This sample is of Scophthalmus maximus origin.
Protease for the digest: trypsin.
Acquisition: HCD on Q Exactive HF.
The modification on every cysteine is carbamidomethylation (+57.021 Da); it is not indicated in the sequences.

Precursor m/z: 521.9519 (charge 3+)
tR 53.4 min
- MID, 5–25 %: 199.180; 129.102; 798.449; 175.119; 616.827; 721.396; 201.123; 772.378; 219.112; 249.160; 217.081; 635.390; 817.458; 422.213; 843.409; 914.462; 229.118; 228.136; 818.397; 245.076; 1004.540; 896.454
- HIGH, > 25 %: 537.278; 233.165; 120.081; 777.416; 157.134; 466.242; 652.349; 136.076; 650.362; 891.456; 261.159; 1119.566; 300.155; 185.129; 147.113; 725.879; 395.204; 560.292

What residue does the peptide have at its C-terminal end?
Lysine, written K.

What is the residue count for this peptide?
It contains 13 residues.

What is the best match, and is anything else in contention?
{"IFAIDINPEKFEK": 0.99}

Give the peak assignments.
y_1 at 147.11, y_6 at 777.42, y_7 at 891.46, y_8 at 1004.54, y_9 at 1119.57, y_9^2+ at 560.29, y_10^2+ at 616.83, y_11^2+ at 652.35, y_12^2+ at 725.88, b_2 at 261.16, y_1-H2O at 129.10, a_2 at 233.17, int(AI-CO) at 157.13, int(AI) at 185.13, int(ID-CO) at 201.12, int(FA) at 219.11, int(IN) at 228.14, int(ID) at 229.12, int(AID) at 300.16, imm. F at 120.08
Likely co-fragmented peptide: TSVQGAVEAAIAAGYR (3+, m/z 521.94): y_1 at 175.12, y_3 at 395.20, y_4 at 466.24, y_5 at 537.28, y_6 at 650.36, y_7 at 721.40, b_8 at 772.38, b_10 at 914.46